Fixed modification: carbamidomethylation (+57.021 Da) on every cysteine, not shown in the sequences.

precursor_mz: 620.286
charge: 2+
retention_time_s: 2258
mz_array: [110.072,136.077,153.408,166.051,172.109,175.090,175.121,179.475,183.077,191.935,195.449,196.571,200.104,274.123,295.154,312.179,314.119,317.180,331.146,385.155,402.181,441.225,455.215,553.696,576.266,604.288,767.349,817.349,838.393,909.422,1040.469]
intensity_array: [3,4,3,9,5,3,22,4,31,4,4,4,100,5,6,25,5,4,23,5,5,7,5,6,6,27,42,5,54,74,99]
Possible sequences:
1. AQMAAYYEHR	0.99
Elemental formula: C54H78N16O16S | Cleavages seen: 8 of 9 | Protein's organism: Homo sapiens | Neutral mass: 1238.557 Da
Annotation: 175.121 y1 +R; 312.179 y2 +H; 441.225 y3 +E; 604.288 y4 +Y; 767.349 y5 +Y; 838.393 y6 +A; 909.422 y7 +A; 455.215 y7^2; 1040.469 y8 +M; 200.104 b2 +AQ; 331.146 b3 +M; 402.181 b4 +A; 295.154 y2-NH3; 183.077 b2-NH3; 314.119 b3-NH3; 385.155 b4-NH3; 172.109 a2; 274.123 internal-MAA; 110.072 H immonium; 136.077 Y immonium

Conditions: organism=Homo sapiens. Precursors were fragmented using HCD.